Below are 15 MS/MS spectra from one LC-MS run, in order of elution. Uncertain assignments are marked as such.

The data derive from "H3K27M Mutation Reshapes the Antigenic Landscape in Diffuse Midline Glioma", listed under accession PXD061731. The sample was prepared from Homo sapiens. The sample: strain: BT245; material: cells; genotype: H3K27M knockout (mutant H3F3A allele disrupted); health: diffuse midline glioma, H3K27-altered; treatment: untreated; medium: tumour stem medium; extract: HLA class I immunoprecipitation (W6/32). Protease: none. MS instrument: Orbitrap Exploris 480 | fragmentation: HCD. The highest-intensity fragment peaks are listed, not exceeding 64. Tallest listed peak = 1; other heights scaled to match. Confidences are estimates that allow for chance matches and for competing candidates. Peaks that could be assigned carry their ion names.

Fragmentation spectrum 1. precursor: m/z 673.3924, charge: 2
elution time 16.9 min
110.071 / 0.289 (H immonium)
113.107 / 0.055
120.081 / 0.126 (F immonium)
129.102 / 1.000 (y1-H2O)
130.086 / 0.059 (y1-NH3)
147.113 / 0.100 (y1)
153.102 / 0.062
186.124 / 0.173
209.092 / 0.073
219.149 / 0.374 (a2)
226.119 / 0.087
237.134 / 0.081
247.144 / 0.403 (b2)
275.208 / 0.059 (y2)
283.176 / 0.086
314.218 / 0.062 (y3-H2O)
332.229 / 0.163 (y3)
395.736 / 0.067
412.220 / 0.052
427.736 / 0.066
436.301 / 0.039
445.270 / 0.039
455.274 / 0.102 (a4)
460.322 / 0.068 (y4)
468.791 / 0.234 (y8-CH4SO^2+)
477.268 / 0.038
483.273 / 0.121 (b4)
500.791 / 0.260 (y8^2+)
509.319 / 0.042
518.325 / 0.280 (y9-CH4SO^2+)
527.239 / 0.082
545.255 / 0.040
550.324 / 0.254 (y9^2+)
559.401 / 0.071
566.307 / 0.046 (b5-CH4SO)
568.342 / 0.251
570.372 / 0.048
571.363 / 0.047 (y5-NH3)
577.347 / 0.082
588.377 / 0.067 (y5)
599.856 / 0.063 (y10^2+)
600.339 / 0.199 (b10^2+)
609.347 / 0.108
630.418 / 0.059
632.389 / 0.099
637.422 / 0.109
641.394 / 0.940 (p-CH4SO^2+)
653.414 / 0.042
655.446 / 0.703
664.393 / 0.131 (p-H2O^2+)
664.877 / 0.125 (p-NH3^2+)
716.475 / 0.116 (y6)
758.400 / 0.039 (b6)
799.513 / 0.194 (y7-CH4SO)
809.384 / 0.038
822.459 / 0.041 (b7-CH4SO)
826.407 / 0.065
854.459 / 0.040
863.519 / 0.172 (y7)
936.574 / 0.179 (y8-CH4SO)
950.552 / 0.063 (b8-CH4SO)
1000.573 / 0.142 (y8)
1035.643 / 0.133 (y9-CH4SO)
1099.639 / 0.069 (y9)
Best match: FVVHM[Oxidation]KQKGKK
Reliability: confident, 99%
Precursor mass error: +0.2 ppm
From protein: Protein S100-A10 (S100A10, P60903)
Measured neutral mass: 1344.770 Da
Order not fixed by the main ion series: none

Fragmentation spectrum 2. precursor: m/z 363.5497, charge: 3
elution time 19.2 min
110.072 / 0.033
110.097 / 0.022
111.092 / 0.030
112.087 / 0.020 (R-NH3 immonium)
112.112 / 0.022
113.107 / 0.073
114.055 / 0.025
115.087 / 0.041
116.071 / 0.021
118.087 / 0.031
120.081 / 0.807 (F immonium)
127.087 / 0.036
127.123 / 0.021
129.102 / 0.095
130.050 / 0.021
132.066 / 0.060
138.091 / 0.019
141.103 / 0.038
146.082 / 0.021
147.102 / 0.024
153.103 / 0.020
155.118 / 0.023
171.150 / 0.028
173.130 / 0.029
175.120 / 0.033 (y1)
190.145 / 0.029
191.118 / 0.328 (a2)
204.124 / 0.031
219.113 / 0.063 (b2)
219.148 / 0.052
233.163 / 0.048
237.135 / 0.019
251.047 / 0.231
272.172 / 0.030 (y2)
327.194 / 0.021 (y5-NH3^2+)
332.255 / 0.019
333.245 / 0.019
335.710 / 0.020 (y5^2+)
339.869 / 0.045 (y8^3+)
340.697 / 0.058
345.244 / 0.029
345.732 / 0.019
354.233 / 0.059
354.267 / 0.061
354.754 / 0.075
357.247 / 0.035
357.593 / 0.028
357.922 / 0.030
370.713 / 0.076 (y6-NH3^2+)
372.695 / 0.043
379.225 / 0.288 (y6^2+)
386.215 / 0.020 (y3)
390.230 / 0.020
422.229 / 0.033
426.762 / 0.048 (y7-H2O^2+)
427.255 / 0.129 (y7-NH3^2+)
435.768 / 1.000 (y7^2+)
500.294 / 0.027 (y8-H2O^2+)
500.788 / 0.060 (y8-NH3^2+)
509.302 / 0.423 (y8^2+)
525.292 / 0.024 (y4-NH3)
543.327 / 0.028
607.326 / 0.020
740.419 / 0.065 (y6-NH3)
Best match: AFLSKRNPR
Reliability: confident, 99%
Precursor mass error: +2.0 ppm
From protein: Large ribosomal subunit protein eL24 (RPL24, P83731)
Measured neutral mass: 1087.627 Da
Order not fixed by the main ion series: K5-R6

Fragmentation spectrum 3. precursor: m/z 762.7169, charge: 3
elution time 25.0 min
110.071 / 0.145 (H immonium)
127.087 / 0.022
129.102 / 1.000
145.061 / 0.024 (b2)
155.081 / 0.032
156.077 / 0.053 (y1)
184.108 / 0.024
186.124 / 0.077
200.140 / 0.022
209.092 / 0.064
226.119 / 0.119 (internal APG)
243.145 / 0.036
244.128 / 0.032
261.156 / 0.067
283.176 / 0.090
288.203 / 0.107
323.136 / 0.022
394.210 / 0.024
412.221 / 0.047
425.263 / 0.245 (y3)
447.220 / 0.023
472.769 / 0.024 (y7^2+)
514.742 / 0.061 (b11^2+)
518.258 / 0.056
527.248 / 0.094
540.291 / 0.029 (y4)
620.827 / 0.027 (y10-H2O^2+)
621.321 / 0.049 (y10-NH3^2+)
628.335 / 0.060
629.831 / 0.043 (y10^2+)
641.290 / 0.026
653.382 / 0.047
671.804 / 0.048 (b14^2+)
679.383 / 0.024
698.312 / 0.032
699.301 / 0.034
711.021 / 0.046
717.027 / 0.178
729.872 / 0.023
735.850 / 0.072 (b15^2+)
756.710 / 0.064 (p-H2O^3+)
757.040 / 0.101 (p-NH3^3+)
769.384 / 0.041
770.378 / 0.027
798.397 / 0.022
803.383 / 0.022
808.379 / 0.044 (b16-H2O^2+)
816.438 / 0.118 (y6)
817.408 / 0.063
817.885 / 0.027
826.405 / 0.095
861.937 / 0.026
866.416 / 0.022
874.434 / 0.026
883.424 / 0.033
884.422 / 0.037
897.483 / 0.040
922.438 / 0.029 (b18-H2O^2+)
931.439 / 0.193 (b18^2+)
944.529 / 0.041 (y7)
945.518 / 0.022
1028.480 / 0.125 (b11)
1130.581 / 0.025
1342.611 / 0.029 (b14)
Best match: GSSGDKRAPGDQGEKYIDLRH
Reliability: probable, 90%
Precursor mass error: +6.1 ppm
From protein: Cell surface glycoprotein MUC18 (MCAM, P43121)
Measured neutral mass: 2285.129 Da
Order not fixed by the main ion series: G1-S2, S3-D11, Q12-E14, Y16-I17, L19-R20

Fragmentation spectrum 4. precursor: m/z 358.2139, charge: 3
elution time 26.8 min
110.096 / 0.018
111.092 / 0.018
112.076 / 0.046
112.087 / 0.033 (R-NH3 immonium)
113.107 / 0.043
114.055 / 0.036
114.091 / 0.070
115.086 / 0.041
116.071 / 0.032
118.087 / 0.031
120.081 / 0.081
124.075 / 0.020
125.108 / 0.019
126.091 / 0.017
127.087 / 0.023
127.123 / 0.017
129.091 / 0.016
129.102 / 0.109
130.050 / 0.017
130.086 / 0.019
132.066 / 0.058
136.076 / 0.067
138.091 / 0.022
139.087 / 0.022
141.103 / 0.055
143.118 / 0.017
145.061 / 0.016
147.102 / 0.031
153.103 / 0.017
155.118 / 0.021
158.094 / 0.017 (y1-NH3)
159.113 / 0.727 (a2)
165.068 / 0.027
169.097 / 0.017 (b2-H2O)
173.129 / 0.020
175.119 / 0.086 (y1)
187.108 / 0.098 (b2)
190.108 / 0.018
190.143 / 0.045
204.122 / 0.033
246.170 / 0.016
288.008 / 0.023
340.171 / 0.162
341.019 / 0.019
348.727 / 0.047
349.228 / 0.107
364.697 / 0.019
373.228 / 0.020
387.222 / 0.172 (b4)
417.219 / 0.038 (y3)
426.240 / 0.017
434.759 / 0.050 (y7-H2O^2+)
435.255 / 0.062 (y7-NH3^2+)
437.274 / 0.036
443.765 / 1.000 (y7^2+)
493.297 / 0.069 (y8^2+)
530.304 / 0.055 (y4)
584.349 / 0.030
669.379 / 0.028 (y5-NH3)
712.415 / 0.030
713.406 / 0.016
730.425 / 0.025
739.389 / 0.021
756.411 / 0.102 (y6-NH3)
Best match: SVLSRINQR
Reliability: confident, 99%
Precursor mass error: +4.6 ppm
From protein: A-kinase anchor protein 8-like (AKAP8L, Q9ULX6)
Measured neutral mass: 1071.620 Da
Order not fixed by the main ion series: L3-S4, N7-Q8

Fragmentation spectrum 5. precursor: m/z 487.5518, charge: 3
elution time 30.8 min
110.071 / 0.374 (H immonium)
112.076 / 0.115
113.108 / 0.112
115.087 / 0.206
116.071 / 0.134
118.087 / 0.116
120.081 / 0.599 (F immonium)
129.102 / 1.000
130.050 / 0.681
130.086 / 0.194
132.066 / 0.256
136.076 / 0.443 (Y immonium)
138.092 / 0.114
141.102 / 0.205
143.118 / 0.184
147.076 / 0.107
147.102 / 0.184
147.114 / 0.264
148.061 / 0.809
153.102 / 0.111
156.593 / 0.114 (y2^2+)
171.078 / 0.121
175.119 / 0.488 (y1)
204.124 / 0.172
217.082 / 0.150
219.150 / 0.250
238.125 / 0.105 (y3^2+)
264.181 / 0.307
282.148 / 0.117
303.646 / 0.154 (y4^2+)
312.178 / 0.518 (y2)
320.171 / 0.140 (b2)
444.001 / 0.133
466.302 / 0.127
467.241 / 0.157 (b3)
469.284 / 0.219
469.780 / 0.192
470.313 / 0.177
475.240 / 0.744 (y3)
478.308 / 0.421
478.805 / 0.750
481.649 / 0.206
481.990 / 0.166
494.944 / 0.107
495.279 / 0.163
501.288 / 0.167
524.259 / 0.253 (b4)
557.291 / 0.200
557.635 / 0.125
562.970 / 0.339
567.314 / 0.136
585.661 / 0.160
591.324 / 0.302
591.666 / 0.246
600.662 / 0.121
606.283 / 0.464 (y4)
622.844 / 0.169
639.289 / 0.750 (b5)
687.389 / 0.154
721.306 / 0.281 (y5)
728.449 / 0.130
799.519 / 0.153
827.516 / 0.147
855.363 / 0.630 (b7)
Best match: RYFGDTDMYHR
Reliability: confident, 99%
Precursor mass error: +2.2 ppm
From protein: DnaJ homolog subfamily B member 12 (DNAJB12, Q9NXW2)
Measured neutral mass: 1459.634 Da
Order not fixed by the main ion series: R1-Y2

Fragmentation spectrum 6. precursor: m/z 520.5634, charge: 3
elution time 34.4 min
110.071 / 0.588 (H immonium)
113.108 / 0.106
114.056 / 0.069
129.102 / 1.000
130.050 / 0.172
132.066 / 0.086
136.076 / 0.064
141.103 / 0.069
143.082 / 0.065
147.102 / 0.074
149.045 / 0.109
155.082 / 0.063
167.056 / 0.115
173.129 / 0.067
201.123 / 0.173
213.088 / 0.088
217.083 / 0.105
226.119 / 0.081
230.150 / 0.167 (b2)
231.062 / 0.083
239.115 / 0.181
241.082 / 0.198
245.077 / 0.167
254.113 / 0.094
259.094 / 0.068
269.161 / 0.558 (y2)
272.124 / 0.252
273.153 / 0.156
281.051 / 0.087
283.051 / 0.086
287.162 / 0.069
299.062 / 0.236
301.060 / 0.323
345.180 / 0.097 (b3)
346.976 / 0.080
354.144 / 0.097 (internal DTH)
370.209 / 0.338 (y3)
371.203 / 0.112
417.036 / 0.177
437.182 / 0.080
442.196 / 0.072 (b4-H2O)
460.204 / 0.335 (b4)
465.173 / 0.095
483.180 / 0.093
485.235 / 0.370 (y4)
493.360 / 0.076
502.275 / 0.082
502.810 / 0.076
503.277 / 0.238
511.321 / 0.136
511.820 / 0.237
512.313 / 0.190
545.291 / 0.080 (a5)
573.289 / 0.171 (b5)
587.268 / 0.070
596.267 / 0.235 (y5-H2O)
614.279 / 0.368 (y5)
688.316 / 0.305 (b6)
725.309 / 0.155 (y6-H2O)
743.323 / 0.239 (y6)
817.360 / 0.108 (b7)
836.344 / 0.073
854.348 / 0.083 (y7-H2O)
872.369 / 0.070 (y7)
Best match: TKDDLDEEEDTHL
Reliability: confident, 99%
Precursor mass error: +3.1 ppm
From protein: Podocalyxin (PODXL, O00592)
Measured neutral mass: 1558.668 Da
Order not fixed by the main ion series: T1-K2, H12-L13

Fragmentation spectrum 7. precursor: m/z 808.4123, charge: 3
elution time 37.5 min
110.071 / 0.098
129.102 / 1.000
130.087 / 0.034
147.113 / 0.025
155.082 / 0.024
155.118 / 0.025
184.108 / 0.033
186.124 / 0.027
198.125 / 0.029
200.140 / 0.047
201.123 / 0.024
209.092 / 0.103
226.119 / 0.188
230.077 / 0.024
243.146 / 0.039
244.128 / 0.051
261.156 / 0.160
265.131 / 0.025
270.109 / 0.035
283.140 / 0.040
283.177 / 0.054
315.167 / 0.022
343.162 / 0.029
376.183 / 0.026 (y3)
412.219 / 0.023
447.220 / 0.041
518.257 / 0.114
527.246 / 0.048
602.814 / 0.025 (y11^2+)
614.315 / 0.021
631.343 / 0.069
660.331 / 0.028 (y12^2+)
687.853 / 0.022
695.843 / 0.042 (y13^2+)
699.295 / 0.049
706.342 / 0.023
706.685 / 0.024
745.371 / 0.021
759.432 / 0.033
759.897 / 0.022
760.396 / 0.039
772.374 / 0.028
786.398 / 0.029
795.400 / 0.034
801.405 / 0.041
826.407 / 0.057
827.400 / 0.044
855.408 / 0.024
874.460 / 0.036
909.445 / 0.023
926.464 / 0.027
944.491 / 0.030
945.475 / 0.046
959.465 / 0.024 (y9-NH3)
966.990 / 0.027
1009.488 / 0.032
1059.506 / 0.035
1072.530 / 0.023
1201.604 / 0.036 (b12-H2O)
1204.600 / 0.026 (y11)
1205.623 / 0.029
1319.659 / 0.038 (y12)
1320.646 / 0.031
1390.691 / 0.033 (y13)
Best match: KILLSSSGC[Carbamidomethyl]SADIDSGKQSLPYP
Reliability: possible, 60%
Measured neutral mass: 2422.215 Da

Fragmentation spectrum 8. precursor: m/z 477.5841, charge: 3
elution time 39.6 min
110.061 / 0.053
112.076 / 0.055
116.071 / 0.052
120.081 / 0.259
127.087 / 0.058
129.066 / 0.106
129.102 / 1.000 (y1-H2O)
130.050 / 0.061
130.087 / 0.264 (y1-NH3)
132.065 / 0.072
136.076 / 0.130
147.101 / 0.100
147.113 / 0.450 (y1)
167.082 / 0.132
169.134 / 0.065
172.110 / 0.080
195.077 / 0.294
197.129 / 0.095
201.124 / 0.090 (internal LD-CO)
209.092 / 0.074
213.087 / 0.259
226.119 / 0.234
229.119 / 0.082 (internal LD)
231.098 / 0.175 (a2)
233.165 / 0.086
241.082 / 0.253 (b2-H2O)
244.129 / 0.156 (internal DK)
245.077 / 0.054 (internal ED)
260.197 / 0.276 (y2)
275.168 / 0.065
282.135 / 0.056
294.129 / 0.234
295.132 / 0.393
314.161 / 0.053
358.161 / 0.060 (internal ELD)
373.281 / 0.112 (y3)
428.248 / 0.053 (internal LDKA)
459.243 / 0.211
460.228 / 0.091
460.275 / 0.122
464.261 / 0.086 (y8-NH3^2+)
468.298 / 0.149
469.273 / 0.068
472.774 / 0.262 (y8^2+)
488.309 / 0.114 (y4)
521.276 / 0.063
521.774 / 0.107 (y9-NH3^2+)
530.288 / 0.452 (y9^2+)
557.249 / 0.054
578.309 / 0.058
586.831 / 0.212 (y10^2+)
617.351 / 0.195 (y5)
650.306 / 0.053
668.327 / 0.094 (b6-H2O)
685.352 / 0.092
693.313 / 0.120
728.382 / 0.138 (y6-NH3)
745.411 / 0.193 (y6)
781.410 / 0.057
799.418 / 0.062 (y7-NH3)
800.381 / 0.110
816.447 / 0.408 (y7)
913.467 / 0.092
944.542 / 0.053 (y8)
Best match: EELDKAQEDILK
Reliability: confident, 99%
Precursor mass error: +0.3 ppm
From protein: Band 4.1-like protein 2 (EPB41L2, O43491)
Measured neutral mass: 1429.730 Da
Order not fixed by the main ion series: none

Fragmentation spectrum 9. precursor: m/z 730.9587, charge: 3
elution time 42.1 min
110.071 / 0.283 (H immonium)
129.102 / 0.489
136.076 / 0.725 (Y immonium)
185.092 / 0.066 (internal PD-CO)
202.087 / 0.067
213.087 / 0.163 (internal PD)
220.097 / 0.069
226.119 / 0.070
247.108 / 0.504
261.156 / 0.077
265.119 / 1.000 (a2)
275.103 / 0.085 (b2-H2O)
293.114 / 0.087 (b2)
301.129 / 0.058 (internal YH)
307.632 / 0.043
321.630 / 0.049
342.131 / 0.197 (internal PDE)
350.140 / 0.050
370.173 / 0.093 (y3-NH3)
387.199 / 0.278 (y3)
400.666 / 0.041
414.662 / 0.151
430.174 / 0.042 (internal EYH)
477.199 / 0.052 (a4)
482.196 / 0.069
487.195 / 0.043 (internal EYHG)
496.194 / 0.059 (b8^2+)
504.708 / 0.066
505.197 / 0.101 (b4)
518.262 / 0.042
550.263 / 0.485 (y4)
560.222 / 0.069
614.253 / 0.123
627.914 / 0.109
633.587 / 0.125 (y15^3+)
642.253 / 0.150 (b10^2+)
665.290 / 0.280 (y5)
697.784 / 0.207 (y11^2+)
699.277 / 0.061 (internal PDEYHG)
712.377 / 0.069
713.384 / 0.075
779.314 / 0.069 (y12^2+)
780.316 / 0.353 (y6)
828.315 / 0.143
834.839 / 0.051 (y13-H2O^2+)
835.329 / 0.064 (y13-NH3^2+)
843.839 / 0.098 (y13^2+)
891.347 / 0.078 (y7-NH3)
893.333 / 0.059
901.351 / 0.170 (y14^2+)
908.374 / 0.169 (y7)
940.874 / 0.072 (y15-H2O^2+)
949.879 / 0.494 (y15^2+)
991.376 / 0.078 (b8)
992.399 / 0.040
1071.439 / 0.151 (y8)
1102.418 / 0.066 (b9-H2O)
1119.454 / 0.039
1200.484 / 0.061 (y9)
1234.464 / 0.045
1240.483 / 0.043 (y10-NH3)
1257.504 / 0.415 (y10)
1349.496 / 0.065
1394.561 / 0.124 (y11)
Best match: EYPDEYHGEYQDDYPRD
Reliability: confident, 99%
Precursor mass error: +4.2 ppm
From protein: Calponin-3 (CNN3, Q15417)
Measured neutral mass: 2189.854 Da
Order not fixed by the main ion series: E1-Y2, P15-D17

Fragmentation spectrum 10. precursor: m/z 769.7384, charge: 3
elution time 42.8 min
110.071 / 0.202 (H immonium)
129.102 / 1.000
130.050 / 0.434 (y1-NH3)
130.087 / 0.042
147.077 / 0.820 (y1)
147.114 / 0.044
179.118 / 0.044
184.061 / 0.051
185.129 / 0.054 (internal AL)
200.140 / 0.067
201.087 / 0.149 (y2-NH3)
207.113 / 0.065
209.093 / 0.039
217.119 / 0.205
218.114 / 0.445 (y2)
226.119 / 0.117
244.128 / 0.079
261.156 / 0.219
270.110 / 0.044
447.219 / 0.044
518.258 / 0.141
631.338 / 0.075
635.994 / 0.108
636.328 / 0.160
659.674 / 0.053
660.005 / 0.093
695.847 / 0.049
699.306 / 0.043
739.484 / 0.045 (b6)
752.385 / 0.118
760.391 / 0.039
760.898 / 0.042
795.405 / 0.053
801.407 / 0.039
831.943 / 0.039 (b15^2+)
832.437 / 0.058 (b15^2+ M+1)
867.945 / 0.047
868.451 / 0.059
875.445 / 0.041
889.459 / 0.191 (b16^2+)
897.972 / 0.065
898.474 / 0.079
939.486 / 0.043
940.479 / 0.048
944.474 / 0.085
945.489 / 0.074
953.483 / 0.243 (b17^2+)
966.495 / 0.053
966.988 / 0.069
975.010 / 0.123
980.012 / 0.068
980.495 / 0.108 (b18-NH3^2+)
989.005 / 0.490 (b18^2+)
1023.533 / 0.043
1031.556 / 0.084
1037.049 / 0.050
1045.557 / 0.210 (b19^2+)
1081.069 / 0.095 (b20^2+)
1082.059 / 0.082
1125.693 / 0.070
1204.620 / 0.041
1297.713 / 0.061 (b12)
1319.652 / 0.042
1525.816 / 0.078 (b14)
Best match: IEKRIVITGDGDIDHDQALAQ
Reliability: probable, 90%
Precursor mass error: +2.9 ppm
From protein: Band 4.1-like protein 2 (EPB41L2, O43491)
Measured neutral mass: 2306.193 Da
Order not fixed by the main ion series: I1-V6, I7-D12, I13-D14

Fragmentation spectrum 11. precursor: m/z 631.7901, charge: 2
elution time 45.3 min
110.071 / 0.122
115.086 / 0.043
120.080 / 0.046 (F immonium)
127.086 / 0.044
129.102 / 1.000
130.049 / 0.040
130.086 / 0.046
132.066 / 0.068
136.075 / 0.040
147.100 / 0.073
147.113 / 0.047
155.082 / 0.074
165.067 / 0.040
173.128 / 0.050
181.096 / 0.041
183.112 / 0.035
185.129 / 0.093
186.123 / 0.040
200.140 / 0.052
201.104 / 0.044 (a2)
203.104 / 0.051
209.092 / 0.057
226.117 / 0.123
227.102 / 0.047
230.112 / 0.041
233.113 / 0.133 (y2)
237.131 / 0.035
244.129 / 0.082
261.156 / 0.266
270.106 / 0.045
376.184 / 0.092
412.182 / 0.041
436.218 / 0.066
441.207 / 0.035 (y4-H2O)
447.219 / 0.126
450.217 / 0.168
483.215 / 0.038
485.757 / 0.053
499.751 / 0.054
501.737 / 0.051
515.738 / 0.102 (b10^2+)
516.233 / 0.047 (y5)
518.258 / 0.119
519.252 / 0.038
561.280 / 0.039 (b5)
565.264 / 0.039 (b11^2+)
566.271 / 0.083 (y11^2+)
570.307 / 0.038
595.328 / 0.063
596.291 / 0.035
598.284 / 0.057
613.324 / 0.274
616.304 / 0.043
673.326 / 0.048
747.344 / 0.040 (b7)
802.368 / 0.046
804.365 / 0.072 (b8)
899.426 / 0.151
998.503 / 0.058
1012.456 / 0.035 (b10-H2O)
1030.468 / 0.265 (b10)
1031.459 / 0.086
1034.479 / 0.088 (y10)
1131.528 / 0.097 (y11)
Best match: MPGFKGEGPEVD
Reliability: confident, 99%
Precursor mass error: +0.6 ppm
From protein: Neuroblast differentiation-associated protein AHNAK (AHNAK, Q09666)
Measured neutral mass: 1261.566 Da
Order not fixed by the main ion series: G3-K5, G6-E7, P9-E10

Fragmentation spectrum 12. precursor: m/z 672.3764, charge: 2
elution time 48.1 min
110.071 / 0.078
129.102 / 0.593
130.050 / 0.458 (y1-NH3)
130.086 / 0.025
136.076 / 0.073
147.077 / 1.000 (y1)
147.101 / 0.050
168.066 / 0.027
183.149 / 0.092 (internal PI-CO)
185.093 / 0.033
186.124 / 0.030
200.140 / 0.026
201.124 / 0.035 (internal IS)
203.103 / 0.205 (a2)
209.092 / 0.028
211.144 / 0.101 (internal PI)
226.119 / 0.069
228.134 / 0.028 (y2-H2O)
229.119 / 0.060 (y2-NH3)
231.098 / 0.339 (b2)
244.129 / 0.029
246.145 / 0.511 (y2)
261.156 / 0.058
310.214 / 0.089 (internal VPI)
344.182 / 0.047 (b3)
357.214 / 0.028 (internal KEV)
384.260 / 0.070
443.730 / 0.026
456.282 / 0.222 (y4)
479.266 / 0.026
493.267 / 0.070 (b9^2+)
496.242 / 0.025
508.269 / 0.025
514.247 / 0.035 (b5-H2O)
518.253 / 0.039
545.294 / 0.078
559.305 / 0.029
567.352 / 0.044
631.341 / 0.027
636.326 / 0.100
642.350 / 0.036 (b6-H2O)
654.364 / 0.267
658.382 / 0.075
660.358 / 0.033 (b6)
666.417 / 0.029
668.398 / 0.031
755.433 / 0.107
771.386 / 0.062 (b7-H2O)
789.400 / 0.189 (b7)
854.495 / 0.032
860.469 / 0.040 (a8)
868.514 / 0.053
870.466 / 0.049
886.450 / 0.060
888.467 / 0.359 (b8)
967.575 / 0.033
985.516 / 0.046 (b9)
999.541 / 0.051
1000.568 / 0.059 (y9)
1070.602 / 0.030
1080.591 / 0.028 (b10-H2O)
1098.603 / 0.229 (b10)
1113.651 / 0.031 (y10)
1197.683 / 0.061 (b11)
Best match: TEISTKEVPIVQ
Reliability: confident, 98%
Precursor mass error: +2.9 ppm
From protein: Band 4.1-like protein 2 (EPB41L2, O43491)
Measured neutral mass: 1342.738 Da
Order not fixed by the main ion series: T1-E2, S4-K6

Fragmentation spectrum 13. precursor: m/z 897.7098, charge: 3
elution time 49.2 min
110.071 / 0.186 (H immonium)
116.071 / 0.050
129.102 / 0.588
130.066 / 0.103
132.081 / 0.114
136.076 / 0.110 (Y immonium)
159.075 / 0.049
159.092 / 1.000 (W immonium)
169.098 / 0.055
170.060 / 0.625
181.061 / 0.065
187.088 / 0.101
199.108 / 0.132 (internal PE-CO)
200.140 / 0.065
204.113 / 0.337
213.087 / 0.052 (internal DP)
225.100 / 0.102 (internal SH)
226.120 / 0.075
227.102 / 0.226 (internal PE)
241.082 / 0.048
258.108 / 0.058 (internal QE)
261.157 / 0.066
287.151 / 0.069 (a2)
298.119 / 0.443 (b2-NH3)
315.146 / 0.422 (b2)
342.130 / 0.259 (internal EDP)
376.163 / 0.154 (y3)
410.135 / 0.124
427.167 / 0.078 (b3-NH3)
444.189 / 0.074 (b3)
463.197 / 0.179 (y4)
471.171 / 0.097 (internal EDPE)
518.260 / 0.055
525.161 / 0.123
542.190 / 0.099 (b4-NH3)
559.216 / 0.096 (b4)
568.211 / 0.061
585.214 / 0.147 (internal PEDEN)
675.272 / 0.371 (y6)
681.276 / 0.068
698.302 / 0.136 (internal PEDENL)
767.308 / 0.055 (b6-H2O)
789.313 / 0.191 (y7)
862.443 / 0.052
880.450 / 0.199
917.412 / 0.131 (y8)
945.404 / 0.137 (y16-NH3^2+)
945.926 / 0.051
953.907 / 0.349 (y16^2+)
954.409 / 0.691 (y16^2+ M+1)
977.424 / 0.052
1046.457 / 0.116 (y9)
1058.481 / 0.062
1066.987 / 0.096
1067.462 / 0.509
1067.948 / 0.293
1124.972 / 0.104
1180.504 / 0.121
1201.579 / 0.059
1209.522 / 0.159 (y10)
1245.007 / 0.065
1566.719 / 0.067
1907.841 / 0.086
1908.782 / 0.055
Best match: WQEDPEPEDENLYEKNPDSHGY
Reliability: confident, 99%
Precursor mass error: +1.1 ppm
From protein: NADH dehydrogenase [ubiquinone] 1 beta subcomplex subunit 11, mitochondrial (NDUFB11, Q9NX14)
Measured neutral mass: 2690.108 Da
Order not fixed by the main ion series: W1-Q2, P5-E6, P7-L12, P17-D18, H20-Y22

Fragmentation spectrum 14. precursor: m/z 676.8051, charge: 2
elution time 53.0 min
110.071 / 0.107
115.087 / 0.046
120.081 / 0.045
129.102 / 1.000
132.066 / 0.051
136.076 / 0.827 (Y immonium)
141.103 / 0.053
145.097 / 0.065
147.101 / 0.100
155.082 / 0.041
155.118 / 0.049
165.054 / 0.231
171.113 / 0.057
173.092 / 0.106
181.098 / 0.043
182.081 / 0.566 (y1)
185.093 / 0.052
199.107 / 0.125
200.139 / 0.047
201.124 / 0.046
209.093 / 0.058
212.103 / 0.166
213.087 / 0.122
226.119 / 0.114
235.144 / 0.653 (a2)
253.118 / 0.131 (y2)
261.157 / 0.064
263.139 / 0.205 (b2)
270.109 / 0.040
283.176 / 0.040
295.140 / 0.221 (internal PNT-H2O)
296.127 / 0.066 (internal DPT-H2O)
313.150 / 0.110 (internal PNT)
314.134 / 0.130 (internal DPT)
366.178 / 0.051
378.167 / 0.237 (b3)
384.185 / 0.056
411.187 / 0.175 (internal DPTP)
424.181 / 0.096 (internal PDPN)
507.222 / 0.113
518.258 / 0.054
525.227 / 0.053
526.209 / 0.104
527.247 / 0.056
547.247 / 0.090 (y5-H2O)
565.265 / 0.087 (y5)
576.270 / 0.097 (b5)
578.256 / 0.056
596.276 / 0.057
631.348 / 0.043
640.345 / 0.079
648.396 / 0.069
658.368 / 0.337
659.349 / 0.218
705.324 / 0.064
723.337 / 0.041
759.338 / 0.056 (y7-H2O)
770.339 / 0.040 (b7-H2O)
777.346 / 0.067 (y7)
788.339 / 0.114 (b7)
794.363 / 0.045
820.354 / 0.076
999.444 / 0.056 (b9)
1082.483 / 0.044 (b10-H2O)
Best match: YVDPTPDPNTAY
Reliability: confident, 99%
Precursor mass error: +1.8 ppm
From protein: Synaptogyrin-2 (SYNGR2, O43760)
Measured neutral mass: 1351.596 Da
Order not fixed by the main ion series: Y1-V2, P4-T5, P6-D7, P8-N9

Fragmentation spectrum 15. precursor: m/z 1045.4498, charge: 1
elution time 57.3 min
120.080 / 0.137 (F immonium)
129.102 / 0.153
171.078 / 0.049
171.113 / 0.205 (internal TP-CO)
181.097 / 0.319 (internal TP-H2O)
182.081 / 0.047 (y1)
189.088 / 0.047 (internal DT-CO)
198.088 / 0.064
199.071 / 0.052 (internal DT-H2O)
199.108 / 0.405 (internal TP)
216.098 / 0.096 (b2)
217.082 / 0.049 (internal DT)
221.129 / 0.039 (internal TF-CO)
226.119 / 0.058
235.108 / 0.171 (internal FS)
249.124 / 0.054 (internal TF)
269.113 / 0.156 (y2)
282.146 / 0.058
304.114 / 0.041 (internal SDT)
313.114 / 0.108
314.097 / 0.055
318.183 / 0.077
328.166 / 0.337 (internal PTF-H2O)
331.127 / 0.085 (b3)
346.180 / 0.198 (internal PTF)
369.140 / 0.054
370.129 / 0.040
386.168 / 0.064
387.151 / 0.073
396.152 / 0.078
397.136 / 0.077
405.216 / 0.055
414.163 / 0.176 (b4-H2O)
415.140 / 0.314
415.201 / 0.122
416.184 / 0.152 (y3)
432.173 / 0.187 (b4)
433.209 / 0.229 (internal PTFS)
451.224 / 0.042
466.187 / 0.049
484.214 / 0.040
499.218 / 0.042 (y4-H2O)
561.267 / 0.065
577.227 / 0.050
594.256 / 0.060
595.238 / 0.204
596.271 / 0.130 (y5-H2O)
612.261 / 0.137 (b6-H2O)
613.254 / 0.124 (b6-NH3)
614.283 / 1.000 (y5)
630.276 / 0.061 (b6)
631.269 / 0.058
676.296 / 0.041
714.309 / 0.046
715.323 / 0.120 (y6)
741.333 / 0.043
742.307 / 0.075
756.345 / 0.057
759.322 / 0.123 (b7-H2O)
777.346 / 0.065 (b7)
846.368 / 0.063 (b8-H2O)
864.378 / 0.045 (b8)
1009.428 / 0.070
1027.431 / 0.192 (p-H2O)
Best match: QSDTPTFSY
Reliability: confident, 99%
Precursor mass error: +2.4 ppm
From protein: Microtubule-associated protein 1A (MAP1A, P78559)
Measured neutral mass: 1044.443 Da
Order not fixed by the main ion series: Q1-S2, P5-T6